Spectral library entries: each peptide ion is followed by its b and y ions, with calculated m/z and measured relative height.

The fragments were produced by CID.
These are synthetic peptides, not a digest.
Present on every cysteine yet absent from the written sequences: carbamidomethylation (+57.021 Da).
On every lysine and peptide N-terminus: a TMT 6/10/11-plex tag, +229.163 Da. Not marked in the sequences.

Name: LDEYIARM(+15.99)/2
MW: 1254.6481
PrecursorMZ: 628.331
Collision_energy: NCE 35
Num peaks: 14
343.254 8 b_1
393.191 8 y_3
457.208 3 y_7(2+)
458.281 54 b_2
506.276 12 y_4
545.808 100 b_7(2+)
587.324 38 b_3
669.339 11 y_5
750.387 35 b_4
798.381 29 y_6
863.471 38 b_5
913.408 9 y_7
934.508 25 b_6
1090.609 9 b_7

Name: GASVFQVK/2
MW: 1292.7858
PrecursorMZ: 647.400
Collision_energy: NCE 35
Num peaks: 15
287.192 17 b_1
358.229 24 b_2
375.739 6 y_4(2+)
376.276 100 y_1
445.261 47 b_3
475.344 46 y_2
544.329 55 b_4
603.403 46 y_3
691.398 38 b_5
750.471 96 y_4
819.456 73 b_6
849.540 28 y_5
918.525 65 b_7
936.572 58 y_6
1007.609 16 y_7

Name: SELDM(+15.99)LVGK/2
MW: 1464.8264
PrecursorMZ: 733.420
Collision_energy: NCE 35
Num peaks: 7
376.276 17 y_1
433.297 50 y_2
446.245 17 b_2
532.366 17 y_3
674.356 100 b_4
792.485 33 y_5
1033.544 17 b_7